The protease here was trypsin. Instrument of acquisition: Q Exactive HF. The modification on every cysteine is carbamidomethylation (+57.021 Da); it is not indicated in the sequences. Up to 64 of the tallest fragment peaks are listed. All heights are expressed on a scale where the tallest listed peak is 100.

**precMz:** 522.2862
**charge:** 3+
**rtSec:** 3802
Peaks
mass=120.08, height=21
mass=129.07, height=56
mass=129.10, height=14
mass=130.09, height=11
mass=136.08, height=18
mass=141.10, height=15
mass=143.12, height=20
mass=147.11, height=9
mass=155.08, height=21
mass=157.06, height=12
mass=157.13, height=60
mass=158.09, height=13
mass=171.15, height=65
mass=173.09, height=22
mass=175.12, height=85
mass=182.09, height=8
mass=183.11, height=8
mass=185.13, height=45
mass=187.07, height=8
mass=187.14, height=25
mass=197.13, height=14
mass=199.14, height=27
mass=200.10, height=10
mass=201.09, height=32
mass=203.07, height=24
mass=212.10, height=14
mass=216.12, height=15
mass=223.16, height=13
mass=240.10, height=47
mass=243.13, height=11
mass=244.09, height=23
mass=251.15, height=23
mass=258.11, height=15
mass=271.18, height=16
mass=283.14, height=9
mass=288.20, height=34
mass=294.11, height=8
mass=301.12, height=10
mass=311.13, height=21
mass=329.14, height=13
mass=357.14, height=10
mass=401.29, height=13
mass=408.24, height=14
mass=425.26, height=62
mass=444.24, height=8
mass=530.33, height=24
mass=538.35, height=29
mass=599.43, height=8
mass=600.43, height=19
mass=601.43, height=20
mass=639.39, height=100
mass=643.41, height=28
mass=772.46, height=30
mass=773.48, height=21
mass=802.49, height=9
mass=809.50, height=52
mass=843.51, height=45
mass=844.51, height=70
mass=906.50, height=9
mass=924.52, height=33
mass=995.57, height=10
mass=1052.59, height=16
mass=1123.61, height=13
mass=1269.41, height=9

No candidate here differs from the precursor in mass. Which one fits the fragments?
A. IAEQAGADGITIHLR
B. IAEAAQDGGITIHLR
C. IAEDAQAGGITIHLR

Pick A, IAEQAGADGITIHLR.

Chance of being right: 99%
Identified fragments: 175.12 -> y1 +R | 288.20 -> y2 +L | 425.26 -> y3 +H | 538.35 -> y4 +I | 639.39 -> y5 +T | 809.50 -> y7 +GI | 924.52 -> y8 +D | 995.57 -> y9 +A | 1052.59 -> y10 +G | 185.13 -> b2 +IA | 158.09 -> y1-NH3 | 271.18 -> y2-NH3 | 408.24 -> y3-NH3 | 157.13 -> a2 | 200.10 -> int(AGA) | 244.09 -> int(GAD) | 301.12 -> int(GADG)